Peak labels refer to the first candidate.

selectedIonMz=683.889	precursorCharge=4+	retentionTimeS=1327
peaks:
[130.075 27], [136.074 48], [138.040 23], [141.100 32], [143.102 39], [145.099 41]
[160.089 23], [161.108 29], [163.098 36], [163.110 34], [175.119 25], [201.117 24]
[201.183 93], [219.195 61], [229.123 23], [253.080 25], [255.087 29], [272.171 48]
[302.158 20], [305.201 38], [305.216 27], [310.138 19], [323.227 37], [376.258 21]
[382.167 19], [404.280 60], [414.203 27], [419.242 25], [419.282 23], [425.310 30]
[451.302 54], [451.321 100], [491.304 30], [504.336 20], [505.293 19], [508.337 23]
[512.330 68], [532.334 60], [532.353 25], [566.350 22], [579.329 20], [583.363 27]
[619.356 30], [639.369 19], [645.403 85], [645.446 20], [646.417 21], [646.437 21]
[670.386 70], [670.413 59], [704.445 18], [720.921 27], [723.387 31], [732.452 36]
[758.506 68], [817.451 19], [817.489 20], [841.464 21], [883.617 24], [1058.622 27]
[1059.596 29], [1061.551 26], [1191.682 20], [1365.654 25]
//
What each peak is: 404.280 is b1, 451.321 is y1, 491.304 is b2, 732.452 is b4, 883.617 is y2, 1191.682 is b9
Best match: [iTRAQ8plex]-VSQLTGTSLTSQLNDK[iTRAQ8plex]K[iTRAQ8plex], probable, 90%
Calculated monoisotopic mass: 2731.5848 Da
Matched intensity: 12%
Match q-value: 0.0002
From protein: Mannosyl-oligosaccharide glucosidase (Ahy_B03g061827, A0A444ZS71)
Position in protein: 350-366
Species: Arachis hypogaea
Observed mass: 2731.527 Da
Residues whose order the peaks leave open: Q3-L4, T5-L9, T10-D15

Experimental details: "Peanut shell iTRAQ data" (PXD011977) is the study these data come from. Derived from Arachis hypogaea. Experimental condition: run type: fraction series; material: shell; extract: high-pH reversed-phase peptide fraction; itraq channels: mixed treatment conditions. Digestion was done with trypsin. Data acquired on TripleTOF 5600.